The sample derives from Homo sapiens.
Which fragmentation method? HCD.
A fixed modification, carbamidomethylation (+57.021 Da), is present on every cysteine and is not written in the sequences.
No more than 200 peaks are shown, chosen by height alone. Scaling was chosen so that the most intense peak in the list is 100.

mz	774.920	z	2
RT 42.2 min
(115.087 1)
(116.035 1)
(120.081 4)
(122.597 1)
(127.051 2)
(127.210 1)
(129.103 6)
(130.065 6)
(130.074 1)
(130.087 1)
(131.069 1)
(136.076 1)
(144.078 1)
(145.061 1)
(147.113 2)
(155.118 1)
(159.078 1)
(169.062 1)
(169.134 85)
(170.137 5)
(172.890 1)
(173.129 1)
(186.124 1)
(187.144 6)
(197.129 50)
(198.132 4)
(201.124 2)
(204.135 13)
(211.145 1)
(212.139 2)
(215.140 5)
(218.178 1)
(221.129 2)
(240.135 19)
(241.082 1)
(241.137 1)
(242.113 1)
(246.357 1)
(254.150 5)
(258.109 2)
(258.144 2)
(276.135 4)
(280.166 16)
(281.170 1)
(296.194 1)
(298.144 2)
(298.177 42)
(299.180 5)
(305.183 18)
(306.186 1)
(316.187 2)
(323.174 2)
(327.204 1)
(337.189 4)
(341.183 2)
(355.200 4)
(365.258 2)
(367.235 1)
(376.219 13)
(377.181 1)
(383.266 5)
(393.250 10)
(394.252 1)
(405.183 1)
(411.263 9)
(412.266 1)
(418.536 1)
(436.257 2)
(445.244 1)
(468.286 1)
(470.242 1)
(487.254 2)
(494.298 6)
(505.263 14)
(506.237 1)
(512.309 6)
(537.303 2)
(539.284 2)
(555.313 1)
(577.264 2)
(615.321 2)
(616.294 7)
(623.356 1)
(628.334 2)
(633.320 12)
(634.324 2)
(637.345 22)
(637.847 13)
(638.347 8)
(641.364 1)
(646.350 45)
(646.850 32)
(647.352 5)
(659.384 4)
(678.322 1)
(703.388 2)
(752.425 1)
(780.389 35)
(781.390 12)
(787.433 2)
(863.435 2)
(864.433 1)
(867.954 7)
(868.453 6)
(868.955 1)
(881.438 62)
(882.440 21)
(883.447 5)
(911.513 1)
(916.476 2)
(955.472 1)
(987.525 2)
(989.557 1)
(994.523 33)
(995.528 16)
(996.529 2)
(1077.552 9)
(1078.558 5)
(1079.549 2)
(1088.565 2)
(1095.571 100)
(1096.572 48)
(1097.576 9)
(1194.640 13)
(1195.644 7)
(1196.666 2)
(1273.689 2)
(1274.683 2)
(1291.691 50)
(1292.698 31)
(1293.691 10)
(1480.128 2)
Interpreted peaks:
147.113,y1
204.135,y2
305.183,y3
376.219,y4
505.263,y5
633.320,y6
780.389,y7
881.438,y8
994.523,y9
1095.571,y10
1194.640,y11
1291.691,y12
646.350,y12²⁺
145.061,b2
258.144,b3
355.200,b4
555.313,b6
129.103,y1-H2O
130.087,y1-NH3
186.124,y2-H2O
487.254,y5-H2O
616.294,y6-NH3
863.435,y8-H2O
1077.552,y10-H2O
539.284,y10-H2O²⁺
1273.689,y12-H2O
637.345,y12-H2O²⁺
127.051,b2-H2O
240.135,b3-H2O
337.189,b4-H2O
436.257,b5-H2O
537.303,b6-H2O
327.204,a4
159.078,internal TG
169.134,internal PV-CO
173.129,internal SI-CO
187.144,internal TL-CO
197.129,internal PV
201.124,internal SI
211.145,internal IP
215.140,internal TL
258.109,internal QE
276.135,internal FQ
280.166,internal SIP-H2O
298.177,internal SIP
316.187,internal TLT
377.181,internal TFQ
411.263,internal IPVT
512.309,internal PVTLT
120.081,imm. F
170.137,internal PV-CO 13C
198.132,internal PV 13C
241.137,b3-H2O 13C
281.170,internal SIP-H2O 13C
299.180,internal SIP 13C
306.186,y3 13C
412.266,internal IPVT 13C
634.324,y6 13C
637.847,y12-H2O²⁺ 13C
638.347,y12-H2O²⁺ 13C2
646.850,y12²⁺ 13C
647.352,y12²⁺ 13C2
781.390,y7 13C
864.433,y8-H2O 13C
882.440,y8 13C
883.447,y8 13C2
995.528,y9 13C
996.529,y9 13C2
1078.558,y10-H2O 13C
1096.572,y10 13C
1097.576,y10 13C2
1195.644,y11 13C
1274.683,y12-H2O 13C
1292.698,y12 13C
1293.691,y12 13C2
Suggested sequence: GSIPVTLTFQEATGK [99%]
Formula: C69H113N17O23
From protein: Cytosolic non-specific dipeptidase (CNDP2, Q96KP4)
Species: Homo sapiens
Neutral mass: 1547.825 Da
Order not fixed by the main ion series: G1-S2